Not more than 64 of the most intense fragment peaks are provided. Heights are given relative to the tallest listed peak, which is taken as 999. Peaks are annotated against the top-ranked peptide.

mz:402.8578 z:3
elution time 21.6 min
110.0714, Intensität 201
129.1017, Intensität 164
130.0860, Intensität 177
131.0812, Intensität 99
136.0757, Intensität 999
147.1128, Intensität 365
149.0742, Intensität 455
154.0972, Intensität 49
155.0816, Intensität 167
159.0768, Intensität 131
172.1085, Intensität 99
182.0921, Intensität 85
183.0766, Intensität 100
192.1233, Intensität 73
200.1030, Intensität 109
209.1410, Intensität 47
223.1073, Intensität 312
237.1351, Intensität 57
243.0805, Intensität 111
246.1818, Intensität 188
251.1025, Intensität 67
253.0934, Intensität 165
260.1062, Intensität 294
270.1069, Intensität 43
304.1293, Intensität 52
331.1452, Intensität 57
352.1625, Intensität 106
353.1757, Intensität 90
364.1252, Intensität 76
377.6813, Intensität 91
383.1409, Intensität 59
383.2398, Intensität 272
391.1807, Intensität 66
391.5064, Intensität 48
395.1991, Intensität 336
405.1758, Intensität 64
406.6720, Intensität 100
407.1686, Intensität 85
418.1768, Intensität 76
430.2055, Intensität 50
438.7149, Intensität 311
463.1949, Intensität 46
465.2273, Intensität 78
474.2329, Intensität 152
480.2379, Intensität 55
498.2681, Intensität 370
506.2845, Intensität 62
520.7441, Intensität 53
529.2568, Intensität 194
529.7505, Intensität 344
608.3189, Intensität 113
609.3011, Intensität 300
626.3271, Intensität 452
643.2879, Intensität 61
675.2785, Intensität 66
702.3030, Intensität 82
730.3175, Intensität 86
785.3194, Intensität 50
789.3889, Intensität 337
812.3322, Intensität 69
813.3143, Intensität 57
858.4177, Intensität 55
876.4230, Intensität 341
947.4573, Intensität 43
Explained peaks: 136.0757 -> Y immonium; 626.3271 -> y5; 498.2681 -> y4; 147.1128 -> y1; 529.7505 -> y9-NH3^2+; 876.4230 -> y7; 789.3889 -> y6; 395.1991 -> y6^2+; 223.1073 -> internal-SY-CO; 438.7149 -> y7^2+; 609.3011 -> y5-NH3; 260.1062 -> b2; 383.2398 -> y3; 110.0714 -> H immonium; 529.2568 -> y9-H2O^2+; 246.1818 -> y2; 130.0860 -> y1-NH3; 253.0934 -> internal-DH; 129.1017 -> y1-H2O; 474.2329 -> y8^2+; 159.0768 -> internal-AS; 608.3189 -> y5-H2O; 243.0805 -> b2-NH3; 200.1030 -> internal-QA; 352.1625 -> internal-DHV; 172.1085 -> internal-QA-CO; 131.0812 -> internal-AS-CO; 465.2273 -> y8-H2O^2+; 418.1768 -> b4; 192.1233 -> y3^2+; 251.1025 -> internal-SY; 331.1452 -> b3; 237.1351 -> internal-HV; 858.4177 -> y7-H2O; 430.2055 -> y7-NH3^2+; 209.1410 -> internal-HV-CO; 947.4573 -> y8
Candidate sequences:
- MQASYQDHVK [firm]
Modified residues: none; Formula: C51H79N15O17S; Calculated mass: 1205.5499 Da; Mass error: +1.4 ppm; Matched intensity: 77%; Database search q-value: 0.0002; Species: Rattus norvegicus; Neutral mass: 1205.552 Da; Residues whose order the peaks leave open: M1-Q2

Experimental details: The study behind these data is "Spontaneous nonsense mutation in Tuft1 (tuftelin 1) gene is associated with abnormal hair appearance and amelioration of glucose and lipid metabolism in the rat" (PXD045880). Species of origin: Rattus norvegicus. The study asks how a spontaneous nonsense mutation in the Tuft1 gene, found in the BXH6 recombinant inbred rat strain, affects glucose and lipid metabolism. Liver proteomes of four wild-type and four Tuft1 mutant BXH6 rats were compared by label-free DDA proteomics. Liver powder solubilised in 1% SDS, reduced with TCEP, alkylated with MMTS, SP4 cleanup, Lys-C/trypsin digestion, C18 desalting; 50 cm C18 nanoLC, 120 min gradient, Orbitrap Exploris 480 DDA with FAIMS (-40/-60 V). Experimental condition: strain: BXH6 recombinant inbred; material: liver; genotype: wild type. Digested with trypsin. Spectra were recorded on Orbitrap Exploris 480 using HCD fragmentation.